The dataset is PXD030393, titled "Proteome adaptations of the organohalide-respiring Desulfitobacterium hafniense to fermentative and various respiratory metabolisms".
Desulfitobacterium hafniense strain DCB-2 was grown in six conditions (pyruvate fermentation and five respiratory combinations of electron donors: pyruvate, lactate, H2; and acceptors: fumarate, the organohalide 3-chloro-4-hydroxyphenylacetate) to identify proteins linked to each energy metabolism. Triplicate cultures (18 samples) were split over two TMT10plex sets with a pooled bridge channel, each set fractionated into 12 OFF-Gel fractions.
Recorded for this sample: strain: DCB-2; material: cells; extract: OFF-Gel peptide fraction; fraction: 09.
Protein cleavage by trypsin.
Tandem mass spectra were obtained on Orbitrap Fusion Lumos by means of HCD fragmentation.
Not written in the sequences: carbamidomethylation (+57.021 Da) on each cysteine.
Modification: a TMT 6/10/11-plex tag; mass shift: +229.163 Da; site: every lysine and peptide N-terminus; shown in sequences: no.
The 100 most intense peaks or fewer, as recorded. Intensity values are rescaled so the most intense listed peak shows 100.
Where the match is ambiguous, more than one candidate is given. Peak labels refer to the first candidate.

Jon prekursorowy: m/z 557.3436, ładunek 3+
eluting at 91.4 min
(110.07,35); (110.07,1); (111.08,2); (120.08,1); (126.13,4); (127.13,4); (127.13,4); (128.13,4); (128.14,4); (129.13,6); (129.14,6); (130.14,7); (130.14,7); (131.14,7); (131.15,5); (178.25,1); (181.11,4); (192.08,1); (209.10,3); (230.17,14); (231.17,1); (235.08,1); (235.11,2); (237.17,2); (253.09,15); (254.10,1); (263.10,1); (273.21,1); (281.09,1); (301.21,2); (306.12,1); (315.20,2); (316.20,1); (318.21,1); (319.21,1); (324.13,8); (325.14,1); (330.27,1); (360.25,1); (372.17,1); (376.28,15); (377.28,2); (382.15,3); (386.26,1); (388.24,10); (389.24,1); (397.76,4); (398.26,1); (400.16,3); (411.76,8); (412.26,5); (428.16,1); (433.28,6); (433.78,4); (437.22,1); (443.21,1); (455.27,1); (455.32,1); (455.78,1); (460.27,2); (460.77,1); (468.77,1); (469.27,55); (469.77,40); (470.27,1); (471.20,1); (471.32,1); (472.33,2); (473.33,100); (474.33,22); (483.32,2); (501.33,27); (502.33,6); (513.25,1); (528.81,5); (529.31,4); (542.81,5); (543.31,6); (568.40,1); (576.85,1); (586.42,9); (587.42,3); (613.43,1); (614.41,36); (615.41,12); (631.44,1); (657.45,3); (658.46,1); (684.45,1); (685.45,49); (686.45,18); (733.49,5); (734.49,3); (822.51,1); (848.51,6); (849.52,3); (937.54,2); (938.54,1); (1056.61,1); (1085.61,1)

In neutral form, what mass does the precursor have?
1669.009 Da, found by subtracting 1.00728 from the m/z and multiplying the difference by 3.

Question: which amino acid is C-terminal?
Lysine, written K.

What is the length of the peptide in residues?
Residues: 11.

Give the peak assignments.
* 376.28 = y1
* 473.33 = y2
* 237.17 = y2++
* 586.42 = y3
* 733.49 = y4
* 848.51 = y5
* 1056.61 = y7
* 528.81 = y7++
* 301.21 = b1
* 388.24 = b2
* 501.33 = b3
* 614.41 = b4
* 685.45 = b5
* 822.51 = b6
* 411.76 = b6++
* 937.54 = b7
* 469.27 = b7++
* 542.81 = b8++
* 455.32 = y2-H2O
* 568.40 = y3-H2O
* 483.32 = b3-H2O
* 460.27 = b7-H2O++
* 273.21 = a1
* 360.25 = a2
* 657.45 = a5
* 181.11 = int(AH-CO)
* 209.10 = int(AH)
* 235.11 = int(DF-CO)
* 253.09 = int(HD)
* 263.10 = int(DF)
* 324.13 = int(AHD)
* 400.16 = int(HDF)
* 437.22 = int(IAHD)
* 471.20 = int(AHDF)
* 513.25 = int(HDFI)
* 110.07 = H immonium
* 120.08 = F immonium
* 230.17 = intact tag
* 126.13 = reporter ion
* 127.13 = reporter ion
* 127.13 = reporter ion
* 128.13 = reporter ion
* 128.14 = reporter ion
* 129.13 = reporter ion
* 129.14 = reporter ion
* 130.14 = reporter ion
* 130.14 = reporter ion
* 131.14 = reporter ion
* 131.15 = reporter ion
* 111.08 = H immonium isotope
* 231.17 = intact tag isotope
* 254.10 = int(HD) isotope
* 325.14 = int(AHD) isotope
* 377.28 = y1 isotope
* 389.24 = b2 isotope
* 412.26 = b6++ isotope
* 460.77 = b7-H2O++ isotope
* 469.77 = b7++ isotope
* 470.27 = b7++ 2nd isotope
* 474.33 = y2 isotope
* 502.33 = b3 isotope
* 529.31 = y7++ isotope
* 543.31 = b8++ isotope
* 587.42 = y3 isotope
* 615.41 = b4 isotope
* 658.46 = a5 isotope
* 686.45 = b5 isotope
* 734.49 = y4 isotope
* 849.52 = y5 isotope
* 938.54 = b7 isotope

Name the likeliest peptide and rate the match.
ASIIAHDFIPK - 99%

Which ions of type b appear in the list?
b1, b2, b3, b4, b5, b6, b7 and b8.